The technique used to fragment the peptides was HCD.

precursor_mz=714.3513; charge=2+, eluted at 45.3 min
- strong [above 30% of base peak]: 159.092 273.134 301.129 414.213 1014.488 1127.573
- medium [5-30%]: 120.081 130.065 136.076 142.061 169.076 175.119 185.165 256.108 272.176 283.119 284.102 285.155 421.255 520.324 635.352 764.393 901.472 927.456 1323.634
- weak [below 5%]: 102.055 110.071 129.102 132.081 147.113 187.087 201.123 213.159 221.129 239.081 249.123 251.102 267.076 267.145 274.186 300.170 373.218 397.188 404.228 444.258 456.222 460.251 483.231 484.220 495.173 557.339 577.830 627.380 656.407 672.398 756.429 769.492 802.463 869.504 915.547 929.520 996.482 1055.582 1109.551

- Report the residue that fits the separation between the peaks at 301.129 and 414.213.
  The spacing comes out at 113.084. That corresponds to leucine or isoleucine (L/I), residue mass 113.084.

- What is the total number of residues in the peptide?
  Length: 11 residues.

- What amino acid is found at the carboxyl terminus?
  The residue is arginine (R).

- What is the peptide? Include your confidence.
  NWLSYEDVFVR
Conf.: confident, 99%

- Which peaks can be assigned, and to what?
  y1 = 175.12, y2 = 274.19, y3 = 421.26, y4 = 520.32, y5 = 635.35, y6 = 764.39, y7 = 927.46, y8 = 1014.49, y9 = 1127.57, b2 = 301.13, b3 = 414.21, y3-NH3 = 404.23, y8-H2O = 996.48, b2-H2O = 283.12, b2-NH3 = 284.10, b3-NH3 = 397.19, b4-H2O = 483.23, b4-NH3 = 484.22, a2 = 273.13, int. LS = 201.12, int. SY = 251.10, int. WL-CO = 272.18, int. WL = 300.17, int. SYED = 495.17, E immonium = 102.06, F immonium = 120.08, Y immonium = 136.08, W immonium = 159.09

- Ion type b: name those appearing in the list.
  b2 and b3.

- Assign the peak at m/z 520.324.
  The peak at m/z 520.324 belongs to y4, i.e. the last 4 residues (VFVR), charge 1+.

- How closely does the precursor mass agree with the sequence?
  The error is 0.0 ppm, given a calculated m/z of 714.3513.

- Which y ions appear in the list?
  y1, y2, y3, y4, y5, y6, y7, y8 and y9.